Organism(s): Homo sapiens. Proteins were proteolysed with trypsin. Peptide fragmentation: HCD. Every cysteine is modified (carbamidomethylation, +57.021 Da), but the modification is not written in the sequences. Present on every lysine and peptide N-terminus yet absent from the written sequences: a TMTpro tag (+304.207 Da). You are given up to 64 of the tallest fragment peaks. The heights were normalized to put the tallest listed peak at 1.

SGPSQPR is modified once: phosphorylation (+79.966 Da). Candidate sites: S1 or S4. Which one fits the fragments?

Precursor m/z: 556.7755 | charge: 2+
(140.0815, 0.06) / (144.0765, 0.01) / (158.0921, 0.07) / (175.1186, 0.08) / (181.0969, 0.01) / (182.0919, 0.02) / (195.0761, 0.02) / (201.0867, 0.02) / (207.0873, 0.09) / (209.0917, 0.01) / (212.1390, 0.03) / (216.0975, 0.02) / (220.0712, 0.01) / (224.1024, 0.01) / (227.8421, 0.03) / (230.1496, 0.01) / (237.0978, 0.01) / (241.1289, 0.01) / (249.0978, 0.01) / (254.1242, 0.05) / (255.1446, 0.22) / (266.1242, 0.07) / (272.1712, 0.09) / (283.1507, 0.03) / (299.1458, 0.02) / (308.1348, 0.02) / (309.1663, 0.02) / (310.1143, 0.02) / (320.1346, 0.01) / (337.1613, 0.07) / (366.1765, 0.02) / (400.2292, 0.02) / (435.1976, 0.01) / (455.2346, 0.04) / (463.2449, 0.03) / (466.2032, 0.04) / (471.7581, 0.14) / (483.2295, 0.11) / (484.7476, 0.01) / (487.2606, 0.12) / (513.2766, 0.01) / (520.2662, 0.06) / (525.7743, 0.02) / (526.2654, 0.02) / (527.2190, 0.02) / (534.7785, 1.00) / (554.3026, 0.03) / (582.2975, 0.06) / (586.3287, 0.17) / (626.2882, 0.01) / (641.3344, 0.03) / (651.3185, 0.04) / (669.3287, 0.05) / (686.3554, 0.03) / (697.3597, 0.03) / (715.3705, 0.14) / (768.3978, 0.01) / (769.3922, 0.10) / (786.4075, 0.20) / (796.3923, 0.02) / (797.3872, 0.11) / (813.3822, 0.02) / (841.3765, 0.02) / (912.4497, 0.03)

When tested against y4 at 487.2606, b3 at 626.2882 and y6 at 641.3344, the placement at S1 holds and the placement at S4 does not. S(ph)GPSQPR, with S1 as the site.

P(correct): 95%
Fragment ions:
158.0921	y1-17
175.1186	y1
255.1446	y2-17
272.1712	y2
400.2292	y3
487.2606	y4
626.2882	b3
641.3344	y6
813.3822	a5
841.3765	b5